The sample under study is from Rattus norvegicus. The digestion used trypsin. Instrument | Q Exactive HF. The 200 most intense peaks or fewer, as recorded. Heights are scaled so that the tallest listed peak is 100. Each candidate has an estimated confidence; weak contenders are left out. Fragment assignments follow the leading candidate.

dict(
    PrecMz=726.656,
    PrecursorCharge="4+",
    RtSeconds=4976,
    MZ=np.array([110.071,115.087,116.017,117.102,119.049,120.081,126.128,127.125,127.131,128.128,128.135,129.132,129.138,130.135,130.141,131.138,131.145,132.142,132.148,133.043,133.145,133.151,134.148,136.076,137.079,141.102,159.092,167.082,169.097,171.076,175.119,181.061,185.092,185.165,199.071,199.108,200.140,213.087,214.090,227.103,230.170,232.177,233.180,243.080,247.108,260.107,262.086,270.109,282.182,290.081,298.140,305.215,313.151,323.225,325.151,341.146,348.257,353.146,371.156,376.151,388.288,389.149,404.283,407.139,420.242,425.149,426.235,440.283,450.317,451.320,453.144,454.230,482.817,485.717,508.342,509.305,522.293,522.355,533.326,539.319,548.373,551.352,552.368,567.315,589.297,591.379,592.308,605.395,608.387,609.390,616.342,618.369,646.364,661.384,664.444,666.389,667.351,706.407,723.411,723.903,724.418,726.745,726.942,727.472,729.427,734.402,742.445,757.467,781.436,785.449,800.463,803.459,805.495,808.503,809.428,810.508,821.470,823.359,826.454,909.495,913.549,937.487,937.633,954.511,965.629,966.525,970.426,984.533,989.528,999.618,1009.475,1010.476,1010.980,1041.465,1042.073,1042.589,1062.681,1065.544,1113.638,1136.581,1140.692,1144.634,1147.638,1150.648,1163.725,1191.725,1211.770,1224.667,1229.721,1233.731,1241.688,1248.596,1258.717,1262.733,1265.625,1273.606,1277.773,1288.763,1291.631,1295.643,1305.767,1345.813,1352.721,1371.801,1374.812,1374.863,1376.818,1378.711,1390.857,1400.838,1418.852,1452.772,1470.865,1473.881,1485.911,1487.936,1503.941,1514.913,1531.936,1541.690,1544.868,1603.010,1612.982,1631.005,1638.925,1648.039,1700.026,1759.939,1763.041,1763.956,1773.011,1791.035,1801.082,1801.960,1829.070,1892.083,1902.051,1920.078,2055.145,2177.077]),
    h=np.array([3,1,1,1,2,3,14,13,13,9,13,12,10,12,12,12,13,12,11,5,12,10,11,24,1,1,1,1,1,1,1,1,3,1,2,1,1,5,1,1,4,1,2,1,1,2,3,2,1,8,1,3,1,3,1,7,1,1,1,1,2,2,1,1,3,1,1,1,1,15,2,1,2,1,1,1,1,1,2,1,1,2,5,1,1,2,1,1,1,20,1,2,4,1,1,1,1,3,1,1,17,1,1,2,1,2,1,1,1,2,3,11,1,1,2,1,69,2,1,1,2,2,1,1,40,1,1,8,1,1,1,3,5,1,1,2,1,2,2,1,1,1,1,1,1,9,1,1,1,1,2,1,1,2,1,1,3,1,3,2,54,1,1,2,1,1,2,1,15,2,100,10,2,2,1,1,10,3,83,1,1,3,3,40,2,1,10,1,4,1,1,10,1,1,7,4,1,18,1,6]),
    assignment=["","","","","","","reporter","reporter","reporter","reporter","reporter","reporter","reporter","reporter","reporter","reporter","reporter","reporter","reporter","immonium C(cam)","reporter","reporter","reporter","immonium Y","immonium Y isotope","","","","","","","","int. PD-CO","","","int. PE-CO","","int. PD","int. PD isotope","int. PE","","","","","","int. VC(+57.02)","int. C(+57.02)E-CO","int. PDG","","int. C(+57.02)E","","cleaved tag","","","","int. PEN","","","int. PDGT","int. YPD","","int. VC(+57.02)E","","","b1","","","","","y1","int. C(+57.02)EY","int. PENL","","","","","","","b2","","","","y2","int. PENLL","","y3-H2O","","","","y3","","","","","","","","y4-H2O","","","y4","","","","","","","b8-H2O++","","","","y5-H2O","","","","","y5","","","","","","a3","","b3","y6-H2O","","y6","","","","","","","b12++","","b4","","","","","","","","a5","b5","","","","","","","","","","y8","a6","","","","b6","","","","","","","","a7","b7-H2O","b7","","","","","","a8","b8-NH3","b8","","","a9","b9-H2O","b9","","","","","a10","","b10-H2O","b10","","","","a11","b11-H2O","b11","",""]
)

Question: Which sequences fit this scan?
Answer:
#1 (+304.21)-DIK(+304.21)PENLLVC(+57.02)EYPDGTK(+304.21) - 0.99